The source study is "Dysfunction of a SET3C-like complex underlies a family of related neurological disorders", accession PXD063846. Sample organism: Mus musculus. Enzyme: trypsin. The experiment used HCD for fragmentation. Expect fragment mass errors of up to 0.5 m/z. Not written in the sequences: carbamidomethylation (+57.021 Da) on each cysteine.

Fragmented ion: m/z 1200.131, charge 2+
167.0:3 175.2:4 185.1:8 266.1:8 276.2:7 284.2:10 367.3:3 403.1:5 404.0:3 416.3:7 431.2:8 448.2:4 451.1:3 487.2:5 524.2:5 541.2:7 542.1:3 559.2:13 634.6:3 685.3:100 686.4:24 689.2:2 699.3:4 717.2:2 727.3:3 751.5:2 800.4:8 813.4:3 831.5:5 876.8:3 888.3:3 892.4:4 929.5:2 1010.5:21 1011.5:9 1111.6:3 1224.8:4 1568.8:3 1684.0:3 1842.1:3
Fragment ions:
685.3,y6
686.4,y6 isotope
1010.5,y9
559.2,b5
284.2,b3
1011.5,y9 isotope
431.2,b4
800.4,y7
266.1,b3-H2O
185.1,b2
416.3,y3
541.2,b5-H2O
831.5,b8
487.2,y4
403.1,a4
175.2,y1
1224.8,y11
699.3,b7-H2O
888.3,b9
813.4,b8-H2O
167.0,b2-H2O
1568.8,y15
1111.6,y10
Best hit: PSVFQGTNGTSVITPLDPTAQLR 99%
Mods: none | Explained intensity: 82% | Backbone bonds with an ion: 14 of 22 | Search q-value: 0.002 | Residues the ladder does not order: P1-S2, G6-N8, T10-V12, P15-L16, P18-T19, Q21-L22